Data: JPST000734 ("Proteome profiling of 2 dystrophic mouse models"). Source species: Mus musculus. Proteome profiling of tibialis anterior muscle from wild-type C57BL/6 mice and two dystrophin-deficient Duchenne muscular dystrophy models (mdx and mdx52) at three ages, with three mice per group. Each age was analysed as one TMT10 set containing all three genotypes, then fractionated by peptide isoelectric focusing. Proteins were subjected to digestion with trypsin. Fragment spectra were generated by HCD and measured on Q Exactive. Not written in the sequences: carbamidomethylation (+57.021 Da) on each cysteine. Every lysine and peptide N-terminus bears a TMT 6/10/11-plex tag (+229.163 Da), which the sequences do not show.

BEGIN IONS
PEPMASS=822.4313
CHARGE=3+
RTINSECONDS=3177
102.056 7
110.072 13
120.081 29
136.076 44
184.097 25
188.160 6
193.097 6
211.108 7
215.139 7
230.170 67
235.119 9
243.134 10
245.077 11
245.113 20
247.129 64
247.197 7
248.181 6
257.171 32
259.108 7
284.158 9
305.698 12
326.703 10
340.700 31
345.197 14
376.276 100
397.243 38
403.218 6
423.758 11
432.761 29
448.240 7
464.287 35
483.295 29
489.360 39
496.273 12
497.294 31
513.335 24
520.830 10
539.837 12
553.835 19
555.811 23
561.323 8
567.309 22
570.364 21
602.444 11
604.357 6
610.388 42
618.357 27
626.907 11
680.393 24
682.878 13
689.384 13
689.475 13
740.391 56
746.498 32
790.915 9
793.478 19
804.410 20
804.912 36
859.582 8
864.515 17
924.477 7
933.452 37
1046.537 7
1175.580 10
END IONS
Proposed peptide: W(diox)IQDEIEFGYIEAPHK
Chance of being right: 90%
Alternatives: none close
Modifications: dioxidation on W1
Calculated mass: 2464.2680 Da
Ions assigned:
* 102.056 = immonium E
* 110.072 = immonium H
* 120.081 = immonium F
* 136.076 = immonium Y
* 230.170 = cleaved tag
* 257.171 = y2^2
* 305.698 = y3^2
* 376.276 = y1
* 448.240 = b1
* 513.335 = y2
* 561.323 = b2
* 610.388 = y3
* 689.384 = b3
* 804.410 = b4
* 933.452 = b5
* 1046.537 = b6
* 1175.580 = b7